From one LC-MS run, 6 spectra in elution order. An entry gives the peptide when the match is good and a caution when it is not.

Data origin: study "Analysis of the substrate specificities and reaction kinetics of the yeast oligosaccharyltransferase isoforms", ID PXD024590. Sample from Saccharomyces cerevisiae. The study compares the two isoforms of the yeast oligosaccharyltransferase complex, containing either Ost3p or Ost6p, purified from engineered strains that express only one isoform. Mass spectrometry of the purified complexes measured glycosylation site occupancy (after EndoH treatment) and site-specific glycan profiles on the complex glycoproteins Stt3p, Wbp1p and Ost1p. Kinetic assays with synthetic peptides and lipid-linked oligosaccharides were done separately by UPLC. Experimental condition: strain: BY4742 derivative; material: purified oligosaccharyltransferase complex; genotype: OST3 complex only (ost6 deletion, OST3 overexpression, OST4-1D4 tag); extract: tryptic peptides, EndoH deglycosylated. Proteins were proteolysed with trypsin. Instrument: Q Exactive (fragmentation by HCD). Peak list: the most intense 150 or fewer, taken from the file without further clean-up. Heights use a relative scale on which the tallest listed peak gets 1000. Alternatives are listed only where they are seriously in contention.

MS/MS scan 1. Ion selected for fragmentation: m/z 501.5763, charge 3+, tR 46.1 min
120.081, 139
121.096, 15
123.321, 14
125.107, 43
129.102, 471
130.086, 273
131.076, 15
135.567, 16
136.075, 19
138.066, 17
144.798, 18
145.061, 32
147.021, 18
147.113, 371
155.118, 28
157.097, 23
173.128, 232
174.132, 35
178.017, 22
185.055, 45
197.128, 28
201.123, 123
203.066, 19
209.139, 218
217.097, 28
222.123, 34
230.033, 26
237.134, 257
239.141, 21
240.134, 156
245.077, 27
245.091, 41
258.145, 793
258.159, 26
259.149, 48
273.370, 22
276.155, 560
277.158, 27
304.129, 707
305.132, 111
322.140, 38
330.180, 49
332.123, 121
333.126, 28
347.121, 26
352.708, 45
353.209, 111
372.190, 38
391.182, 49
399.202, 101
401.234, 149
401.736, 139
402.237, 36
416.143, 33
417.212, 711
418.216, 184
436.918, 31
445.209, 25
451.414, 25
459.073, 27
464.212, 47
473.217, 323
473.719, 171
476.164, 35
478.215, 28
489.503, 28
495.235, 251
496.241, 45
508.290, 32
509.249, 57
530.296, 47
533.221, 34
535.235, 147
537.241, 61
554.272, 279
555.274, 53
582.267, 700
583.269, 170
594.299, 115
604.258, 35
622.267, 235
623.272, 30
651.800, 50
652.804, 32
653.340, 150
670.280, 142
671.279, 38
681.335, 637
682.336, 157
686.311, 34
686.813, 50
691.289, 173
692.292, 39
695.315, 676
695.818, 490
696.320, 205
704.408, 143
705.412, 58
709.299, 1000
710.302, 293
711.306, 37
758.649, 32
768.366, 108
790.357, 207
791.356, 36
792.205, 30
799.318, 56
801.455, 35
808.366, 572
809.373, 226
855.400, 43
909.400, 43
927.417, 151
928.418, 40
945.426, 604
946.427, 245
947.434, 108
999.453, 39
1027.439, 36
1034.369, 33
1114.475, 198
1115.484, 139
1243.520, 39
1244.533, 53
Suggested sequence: no peptide assigned

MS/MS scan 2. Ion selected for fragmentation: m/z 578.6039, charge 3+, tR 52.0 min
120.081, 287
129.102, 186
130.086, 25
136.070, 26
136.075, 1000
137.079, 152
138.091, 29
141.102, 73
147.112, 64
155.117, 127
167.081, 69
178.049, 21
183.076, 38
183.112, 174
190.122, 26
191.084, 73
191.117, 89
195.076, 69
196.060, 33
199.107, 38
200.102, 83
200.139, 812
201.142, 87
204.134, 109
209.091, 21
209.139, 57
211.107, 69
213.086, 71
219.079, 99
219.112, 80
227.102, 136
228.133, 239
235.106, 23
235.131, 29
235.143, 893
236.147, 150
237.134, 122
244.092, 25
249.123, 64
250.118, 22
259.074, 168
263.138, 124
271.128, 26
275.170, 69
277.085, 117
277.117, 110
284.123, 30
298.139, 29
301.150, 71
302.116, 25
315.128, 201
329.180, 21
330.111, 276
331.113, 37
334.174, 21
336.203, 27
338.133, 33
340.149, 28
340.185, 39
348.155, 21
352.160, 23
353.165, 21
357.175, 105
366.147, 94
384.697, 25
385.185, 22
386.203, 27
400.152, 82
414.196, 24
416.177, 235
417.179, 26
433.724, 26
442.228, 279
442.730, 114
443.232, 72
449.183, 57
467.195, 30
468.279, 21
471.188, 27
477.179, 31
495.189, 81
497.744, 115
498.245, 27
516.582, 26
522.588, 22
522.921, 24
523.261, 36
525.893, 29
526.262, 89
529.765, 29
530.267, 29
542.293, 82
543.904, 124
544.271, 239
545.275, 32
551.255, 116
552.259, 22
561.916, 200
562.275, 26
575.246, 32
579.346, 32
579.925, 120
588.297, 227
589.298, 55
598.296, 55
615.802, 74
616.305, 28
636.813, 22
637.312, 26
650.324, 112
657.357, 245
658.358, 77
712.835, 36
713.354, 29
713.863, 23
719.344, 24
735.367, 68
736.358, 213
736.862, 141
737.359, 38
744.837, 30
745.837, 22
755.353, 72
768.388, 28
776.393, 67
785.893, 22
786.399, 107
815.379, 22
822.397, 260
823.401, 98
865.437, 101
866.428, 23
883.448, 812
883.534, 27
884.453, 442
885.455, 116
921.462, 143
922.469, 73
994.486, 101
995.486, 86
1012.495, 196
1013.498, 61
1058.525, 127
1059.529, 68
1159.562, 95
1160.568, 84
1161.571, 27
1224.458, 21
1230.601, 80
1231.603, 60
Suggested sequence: NLEM[Oxidation]AFEPEIKDN[Ammonia-loss]GK
Match probability: 0.40
Other candidates: n/a
Peak identities: 883.448 y8; 200.139 a2; 884.453 y8 iso1; 120.081 F immonium; 442.228 y8++; 657.357 y6; 544.271 y5; 228.133 b2; 416.177 y4; 1012.495 y9; 129.102 y1-H2O; 885.455 y8 iso2; 497.744 y9-H2O++; 442.730 y8++ iso1; 204.134 y2; 786.399 y7; 357.175 b3; 994.486 y9-H2O; 865.437 y8-H2O; 1159.562 y10; 366.147 int M[Oxidation]AF; 526.262 y5-H2O; 201.142 a2 iso1; 995.486 y9-H2O iso1; 1160.568 y10 iso1; 495.189 int EM[Oxidation]AF; 1230.601 y11; 658.358 y6 iso1; 615.802 y11++; 443.232 y8++ iso2; 301.150 y3; 211.107 b2-NH3; 147.112 y1; 1013.498 y9 iso1; 1231.603 y11 iso1; 340.185 int PEI; 545.275 y5 iso1; 575.246 b5; 284.123 y3-NH3; 744.837 y13-H2O++; 616.305 y11++ iso1; 340.149 b3-NH3; 768.388 y7-H2O; 1161.571 y10 iso2; 498.245 y9-H2O++ iso1; 417.179 y4 iso1; 130.086 y1-NH3; 384.697 y7-H2O++; 866.428 y8-NH3; 385.185 y7-NH3++; 348.155 int AFE; 468.279 int PEIK; 329.180 y6++

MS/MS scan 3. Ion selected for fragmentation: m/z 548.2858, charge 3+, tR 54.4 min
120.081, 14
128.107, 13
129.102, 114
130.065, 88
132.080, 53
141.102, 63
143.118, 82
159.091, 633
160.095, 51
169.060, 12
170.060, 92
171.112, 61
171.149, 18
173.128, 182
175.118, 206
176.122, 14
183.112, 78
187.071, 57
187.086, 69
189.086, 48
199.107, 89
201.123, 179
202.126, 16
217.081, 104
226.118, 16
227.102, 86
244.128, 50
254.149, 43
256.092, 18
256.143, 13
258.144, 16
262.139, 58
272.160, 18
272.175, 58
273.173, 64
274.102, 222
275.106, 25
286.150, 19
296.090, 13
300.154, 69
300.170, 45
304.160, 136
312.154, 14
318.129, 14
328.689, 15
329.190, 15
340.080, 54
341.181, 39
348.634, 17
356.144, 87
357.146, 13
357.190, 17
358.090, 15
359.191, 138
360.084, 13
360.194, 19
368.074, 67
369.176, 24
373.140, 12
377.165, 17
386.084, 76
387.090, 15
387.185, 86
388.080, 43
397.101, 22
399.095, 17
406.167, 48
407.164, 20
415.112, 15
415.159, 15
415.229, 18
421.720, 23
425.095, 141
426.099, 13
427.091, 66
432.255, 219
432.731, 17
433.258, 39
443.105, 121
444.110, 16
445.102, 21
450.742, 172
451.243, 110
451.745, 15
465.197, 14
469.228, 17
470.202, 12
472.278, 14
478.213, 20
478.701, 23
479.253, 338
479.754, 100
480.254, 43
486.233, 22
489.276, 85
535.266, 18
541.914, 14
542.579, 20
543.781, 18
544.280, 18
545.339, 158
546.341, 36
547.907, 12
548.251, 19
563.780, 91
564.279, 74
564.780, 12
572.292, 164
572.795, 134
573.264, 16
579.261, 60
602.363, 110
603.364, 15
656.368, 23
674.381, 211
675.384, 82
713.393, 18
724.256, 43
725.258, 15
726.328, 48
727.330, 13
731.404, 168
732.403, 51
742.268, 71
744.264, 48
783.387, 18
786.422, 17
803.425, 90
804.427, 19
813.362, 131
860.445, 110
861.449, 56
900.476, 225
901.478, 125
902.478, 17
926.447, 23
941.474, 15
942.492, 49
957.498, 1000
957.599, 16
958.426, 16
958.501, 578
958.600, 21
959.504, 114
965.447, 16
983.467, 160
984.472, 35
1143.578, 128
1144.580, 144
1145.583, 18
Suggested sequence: ISEGIWPEE[Carbamidomethyl]IKER
Match probability: 0.35
Other candidates: ISEGIWPE[Carbamidomethyl]EIKER, probability 0.35
Localization is not certain.
Peak identities, assuming the first: 957.498 y7; 159.091 W immonium; 958.501 y7 iso1; 479.253 y7++; 274.102 int SEG; 432.255 y3; 175.118 y1; 173.128 a2; 201.123 b2; 731.404 y5; 572.292 y8++; 545.339 y4; 1144.580 y8 iso1; 359.191 a4; 304.160 y2; 572.795 y8++ iso1; 1143.578 y8; 959.504 y7 iso2; 860.445 y6; 217.081 int SE; 479.754 y7++ iso1; 563.780 y8-NH3++; 199.107 int PE-CO; 227.102 int PE; 387.185 b4; 143.118 int GI-CO; 183.112 b2-H2O; 564.279 y8-NH3++ iso1; 300.154 int E[Carbamidomethyl]I; 273.173 y4++; 171.112 int GI; 272.175 int IW-CO; 187.071 int EG; 861.449 y6 iso1; 160.095 W immonium iso1; 732.403 y5 iso1; 189.086 int SE-CO; 300.170 int IW; 480.254 y7++ iso2; 433.258 y3 iso1; 546.341 y4 iso1; 275.106 int SEG iso1; 369.176 b4-H2O; 421.720 y6-H2O++; 486.233 int EGIW; 360.194 a4 iso1; 286.150 y2-H2O; 713.393 y5-H2O; 415.229 y3-NH3; 783.387 int PEE[Carbamidomethyl]IKE; 272.160 int E[Carbamidomethyl]I-CO; 256.092 int SEG-H2O; 1145.583 y8 iso2; 357.190 int GIW; 202.126 b2 iso1; 258.144 int KE; 312.154 b3-H2O; 176.122 y1 iso1; 564.780 y8-NH3++ iso2; 169.060 int EG-H2O

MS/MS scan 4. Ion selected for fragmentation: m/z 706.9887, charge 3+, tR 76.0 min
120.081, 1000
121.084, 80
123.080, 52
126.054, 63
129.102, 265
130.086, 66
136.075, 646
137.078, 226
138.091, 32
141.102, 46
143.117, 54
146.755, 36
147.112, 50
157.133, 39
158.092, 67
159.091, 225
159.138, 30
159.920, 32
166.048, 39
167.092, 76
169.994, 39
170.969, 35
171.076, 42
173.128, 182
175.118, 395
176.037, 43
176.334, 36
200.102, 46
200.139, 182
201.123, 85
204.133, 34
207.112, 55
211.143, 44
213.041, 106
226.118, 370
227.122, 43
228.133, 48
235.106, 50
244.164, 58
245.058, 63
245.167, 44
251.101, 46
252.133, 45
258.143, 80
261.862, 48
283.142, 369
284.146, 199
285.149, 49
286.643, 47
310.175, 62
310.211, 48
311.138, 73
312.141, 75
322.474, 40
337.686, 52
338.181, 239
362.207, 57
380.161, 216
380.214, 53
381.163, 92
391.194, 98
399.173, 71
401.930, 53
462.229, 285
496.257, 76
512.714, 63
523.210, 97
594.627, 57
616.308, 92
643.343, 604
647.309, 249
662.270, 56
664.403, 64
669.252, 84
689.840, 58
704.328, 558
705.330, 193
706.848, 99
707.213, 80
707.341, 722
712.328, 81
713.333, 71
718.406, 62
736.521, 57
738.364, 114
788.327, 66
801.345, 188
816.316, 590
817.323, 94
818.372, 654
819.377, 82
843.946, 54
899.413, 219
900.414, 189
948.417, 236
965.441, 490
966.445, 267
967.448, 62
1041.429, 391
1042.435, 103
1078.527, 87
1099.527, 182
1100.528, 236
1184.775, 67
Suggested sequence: [Formyl]-M[Oxidation]SYKDFPQLFNGGQATDR
Match probability: 0.85
Other candidates: n/a
Residues the ladder does not order: S2-D5, P7-Q8, G13-Q14, T16-D17
Peak identities: 120.081 F immonium; 818.372 y8; 136.075 Y immonium; 816.316 b6; 704.328 y7; 965.441 y9; 175.118 y1; 1041.429 b8; 226.118 int PQ; 462.229 y4; 966.445 y9 iso1; 647.309 y6; 948.417 y9-NH3; 705.330 y7 iso1; 801.345 y8-NH3; 1042.435 b8 iso1; 391.194 y3; 817.323 b6 iso1; 1078.527 y10; 669.252 b5; 819.377 y8 iso1; 121.084 F immonium iso1; 158.092 y1-NH3; 788.327 a6; 245.058 b2-H2O; 967.448 y9 iso2; 286.643 y5-H2O++; 200.102 int QA; 251.101 int SY; 176.037 b1; 227.122 int PQ iso1

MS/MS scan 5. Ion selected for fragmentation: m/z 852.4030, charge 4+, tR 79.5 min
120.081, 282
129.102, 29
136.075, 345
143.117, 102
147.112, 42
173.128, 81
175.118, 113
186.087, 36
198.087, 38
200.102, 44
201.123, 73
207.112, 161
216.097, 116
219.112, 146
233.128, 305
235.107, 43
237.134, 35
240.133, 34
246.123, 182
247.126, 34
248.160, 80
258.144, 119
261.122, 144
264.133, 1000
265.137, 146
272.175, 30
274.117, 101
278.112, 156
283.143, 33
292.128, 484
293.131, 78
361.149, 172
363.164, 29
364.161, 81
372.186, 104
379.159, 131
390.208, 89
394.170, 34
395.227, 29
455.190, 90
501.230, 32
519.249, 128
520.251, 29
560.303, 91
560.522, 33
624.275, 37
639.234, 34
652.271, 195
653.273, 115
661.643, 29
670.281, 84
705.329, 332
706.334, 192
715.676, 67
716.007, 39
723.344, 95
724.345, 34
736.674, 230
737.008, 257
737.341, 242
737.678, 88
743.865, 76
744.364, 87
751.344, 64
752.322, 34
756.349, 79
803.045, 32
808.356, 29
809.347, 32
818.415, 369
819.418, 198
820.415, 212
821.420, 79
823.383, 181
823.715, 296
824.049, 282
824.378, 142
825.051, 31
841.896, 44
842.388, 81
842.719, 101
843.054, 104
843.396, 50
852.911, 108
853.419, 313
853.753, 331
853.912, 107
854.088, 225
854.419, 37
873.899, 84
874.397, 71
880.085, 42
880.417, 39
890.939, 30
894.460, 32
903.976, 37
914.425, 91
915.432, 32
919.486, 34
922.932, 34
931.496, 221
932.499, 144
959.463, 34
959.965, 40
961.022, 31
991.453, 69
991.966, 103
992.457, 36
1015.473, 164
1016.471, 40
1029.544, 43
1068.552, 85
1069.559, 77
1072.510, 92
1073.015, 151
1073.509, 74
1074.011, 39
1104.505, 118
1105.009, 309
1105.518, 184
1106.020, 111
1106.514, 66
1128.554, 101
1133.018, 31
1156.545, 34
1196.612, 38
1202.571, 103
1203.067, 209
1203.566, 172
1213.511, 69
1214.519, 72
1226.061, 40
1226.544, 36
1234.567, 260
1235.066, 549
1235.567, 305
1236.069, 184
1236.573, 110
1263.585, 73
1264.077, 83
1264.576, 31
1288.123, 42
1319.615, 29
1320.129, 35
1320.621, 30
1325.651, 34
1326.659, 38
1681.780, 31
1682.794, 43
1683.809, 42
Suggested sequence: [Carbamidomethyl]-SFYNTVGIPYPEHVGM[Oxidation]SEEQHLLWETNR
Match probability: 0.65
Other candidates: n/a
Peak identities: 264.133 a2; 1235.066 y20++ iso1; 292.128 b2; 818.415 y6; 136.075 Y immonium; 705.329 y5; 233.128 int PY-CO; 1235.567 y20++ iso2; 823.715 y20+++ iso1; 120.081 F immonium; 824.049 y20+++ iso2; 1234.567 y20++; 737.008 y18+++ iso1; 737.341 y18+++ iso2; 736.674 y18+++; 931.496 y7; 1203.067 y20-CH4SO++ iso1; 819.418 y6 iso1; 652.271 b5-H2O; 706.334 y5 iso1; 1236.069 y20++ iso3; 823.383 y20+++; 1203.566 y20-CH4SO++ iso2; 361.149 int YNT-H2O; 278.112 int YN; 1073.015 y18-CH4SO++ iso1; 265.137 a2 iso1; 932.499 y7 iso1; 261.122 int PY; 824.378 y20+++ iso3; 379.159 int YNT; 519.249 y4; 258.144 int TVG; 1104.505 y18++; 216.097 int NT; 653.273 b5-H2O iso1; 175.118 y1; 372.186 int NTVG; 1202.571 y20-CH4SO++; 274.117 b2-H2O; 723.344 int PYPEHV; 1072.510 y18-CH4SO++; 914.425 y15-NH3++; 455.190 b3; 390.208 y3; 737.678 y18+++ iso3; 1068.552 y8; 670.281 b5; 173.128 int TV-CO; 364.161 int PEH; 293.131 b2 iso1; 1069.559 y8 iso1; 1073.509 y18-CH4SO++ iso2; 201.123 int TV; 991.453 y16++; 751.344 b6-H2O; 1682.794 y14-CH4SO iso1; 1683.809 y14-CH4SO iso2; 880.085 y22+++; 959.965 y16-CH4SO++ iso1; 1226.061 y20-NH3++; 880.417 y22+++ iso1; 1074.011 y18-CH4SO++ iso3; 1196.612 y9; 1326.659 y10 iso1; 198.087 int NT-H2O; 624.275 int PYPEH; 237.134 int HV; 724.345 int PYPEHV iso1; 240.133 int TVG-H2O; 752.322 b6-NH3; 922.932 y15++; 959.463 y16-CH4SO++; 1325.651 y10; 809.347 b7-NH3; 1681.780 y14-CH4SO; 1319.615 y22++; 808.356 b7-H2O; 520.251 int PEHVG

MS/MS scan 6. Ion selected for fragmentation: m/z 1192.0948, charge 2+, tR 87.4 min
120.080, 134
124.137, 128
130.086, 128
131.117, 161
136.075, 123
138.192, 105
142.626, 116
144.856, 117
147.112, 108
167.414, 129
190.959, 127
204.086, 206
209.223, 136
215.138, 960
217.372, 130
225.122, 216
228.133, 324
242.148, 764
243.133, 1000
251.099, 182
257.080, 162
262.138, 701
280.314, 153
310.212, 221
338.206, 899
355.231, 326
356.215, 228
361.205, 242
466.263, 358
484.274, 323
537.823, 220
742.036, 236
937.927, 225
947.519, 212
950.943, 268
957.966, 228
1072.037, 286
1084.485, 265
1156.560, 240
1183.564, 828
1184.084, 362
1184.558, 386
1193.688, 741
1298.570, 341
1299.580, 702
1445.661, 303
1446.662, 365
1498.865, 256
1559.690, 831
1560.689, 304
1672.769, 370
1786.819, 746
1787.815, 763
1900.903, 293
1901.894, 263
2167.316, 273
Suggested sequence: EILQLNLNFDVD[Dehydrated]HSDSSLVDK
Match probability: 0.35
Other candidates: EILQLNLNFDVDHSD[Dehydrated]SSLVDK, probability 0.35
Localization is not certain.
Peak identities, assuming the first: 243.133 b2; 215.138 a2; 338.206 b3-H2O; 1559.690 y14; 1183.564 y11; 242.148 int LQ; 1787.815 y16 iso1; 1786.819 y16; 262.138 y2; 1184.558 y11 iso1; 1672.769 y15; 1446.662 y13 iso1; 466.263 b4-H2O; 1298.570 y12; 355.231 int ILQ; 228.133 int LN; 484.274 b4; 1560.689 y14 iso1; 1445.661 y13; 1084.485 y10; 361.205 y3; 356.215 b3; 225.122 b2-H2O; 120.080 F immonium; 130.086 y1-NH3; 147.112 y1